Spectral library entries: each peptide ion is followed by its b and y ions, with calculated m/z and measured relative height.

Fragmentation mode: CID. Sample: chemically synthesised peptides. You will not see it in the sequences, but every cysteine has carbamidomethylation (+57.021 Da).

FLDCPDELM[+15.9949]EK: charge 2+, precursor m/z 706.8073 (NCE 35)
261.160 14 b2
276.155 7 y2
333.162 1 y5 2+
376.187 14 b3
423.191 9 y3
439.202 2 y7 2+
519.218 13 y8 2+
536.217 27 b4
536.275 27 y4
576.731 16 y9 2+
633.270 6 b5
633.273 6 y10 2+
665.317 9 y5
748.297 5 b6
780.344 4 y6
877.340 100 b7
877.397 100 y7
990.424 5 b8
1037.428 29 y8
1137.459 2 b9
1152.455 60 y9
1265.539 2 y10
1266.502 3 b10

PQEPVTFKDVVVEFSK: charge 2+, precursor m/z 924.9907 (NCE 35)
355.161 35 b3
381.213 18 y3
452.214 1 b4
464.250 1 b8 2+
510.256 19 y4
551.282 12 b5
571.298 2 b10 2+
599.329 3 y10 2+
609.324 20 y5
649.853 3 y11 2+
652.330 8 b6
670.366 8 b12 2+
699.387 4 y12 2+
708.393 16 y6
734.888 5 b13 2+
747.914 52 y13 2+
799.398 21 b7
807.461 18 y7
808.422 13 b14 2+
851.938 6 b15 2+
876.464 17 y15 2+
927.493 3 b8
1042.520 15 b9
1050.583 24 y9
1141.589 13 b10
1197.651 26 y10
1240.657 23 b11
1298.699 25 y11
1339.726 25 b12
1397.767 7 y12
1468.768 20 b13
1494.820 100 y13
1615.837 9 b14
1623.863 18 y14
1702.869 4 b15
1751.921 1 y15

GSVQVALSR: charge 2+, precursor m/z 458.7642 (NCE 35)
145.061 1 b2
175.119 8 y1
244.129 10 b3
262.151 51 y2
273.174 1 y5 2+
337.203 16 y6 2+
372.188 19 b4
375.235 50 y3
386.737 38 y7 2+
430.253 2 y8 2+
446.272 100 y4
471.256 36 b5
542.293 32 b6
545.341 57 y5
655.377 40 b7
673.399 48 y6
742.409 10 b8
772.468 3 y7

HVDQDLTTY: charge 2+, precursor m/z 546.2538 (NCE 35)
182.081 38 y1
237.135 2 b2
283.129 54 y2
298.127 2 b5 2+
352.162 1 b3
354.669 4 b6 2+
384.177 34 y3
405.193 1 b7 2+
455.717 42 b8 2+
480.220 6 b4
497.261 8 y4
595.247 4 b5
612.288 3 y5
708.331 62 b6
740.346 2 y6
809.379 78 b7
855.373 1 y7
910.427 100 b8

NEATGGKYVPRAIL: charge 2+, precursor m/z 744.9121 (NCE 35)
244.093 11 b2
245.186 2 y2
315.130 9 b3
316.223 3 y3
411.193 6 b8 2+
416.178 6 b4
416.258 6 y7 2+
472.324 4 y4
473.199 3 b5
480.305 3 y8 2+
508.816 3 y9 2+
509.254 3 b10 2+
530.221 6 b6
537.327 7 y10 2+
569.377 100 y5
587.851 33 y11 2+
622.823 17 b12 2+
623.369 79 y12 2+
658.315 8 b7
668.445 38 y6
679.365 84 b13 2+
687.891 29 y13 2+
821.379 15 b8
831.509 81 y7
920.447 41 b9
959.604 14 y8
1016.625 21 y9
1017.500 8 b10
1073.647 42 y10
1173.601 2 b11
1174.694 26 y11
1244.638 1 b12
1245.731 12 y12
1357.722 3 b13
1374.774 1 y13